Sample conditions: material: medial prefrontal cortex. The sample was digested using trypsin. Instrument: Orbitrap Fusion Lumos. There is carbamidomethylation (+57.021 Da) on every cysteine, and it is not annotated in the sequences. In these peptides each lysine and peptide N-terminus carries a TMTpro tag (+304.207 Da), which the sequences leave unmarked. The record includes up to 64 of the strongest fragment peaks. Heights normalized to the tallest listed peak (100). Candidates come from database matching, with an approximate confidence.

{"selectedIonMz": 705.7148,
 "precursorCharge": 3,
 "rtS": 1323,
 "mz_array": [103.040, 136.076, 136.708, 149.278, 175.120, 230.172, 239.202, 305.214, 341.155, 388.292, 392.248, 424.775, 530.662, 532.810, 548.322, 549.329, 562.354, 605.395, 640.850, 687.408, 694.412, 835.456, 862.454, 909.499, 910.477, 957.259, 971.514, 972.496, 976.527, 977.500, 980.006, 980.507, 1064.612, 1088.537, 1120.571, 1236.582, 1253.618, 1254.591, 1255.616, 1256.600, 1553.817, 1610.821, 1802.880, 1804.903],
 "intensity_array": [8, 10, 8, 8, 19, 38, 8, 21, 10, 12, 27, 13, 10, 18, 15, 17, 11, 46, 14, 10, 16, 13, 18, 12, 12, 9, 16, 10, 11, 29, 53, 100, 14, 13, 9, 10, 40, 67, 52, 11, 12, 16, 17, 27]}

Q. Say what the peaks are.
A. y(3) = 605.395 | y(5)++ = 424.775 | y(7) = 1064.612 | y(7)++ = 532.810 | y(9)++ = 640.850 | y(12) = 1553.817 | y(13) = 1610.821 | y(14)++ = 862.454 | b(1) = 392.248 | b(3) = 562.354 | b(6) = 835.456 | b(9)-H2O = 1120.571

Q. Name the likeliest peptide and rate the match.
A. SLGSGESESESRPGK (near certain, 99%)

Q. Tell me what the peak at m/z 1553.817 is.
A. The peak at m/z 1553.817 is the ion y(12), which here means the last 12 residues (SGESESESRPGK), charge 1+.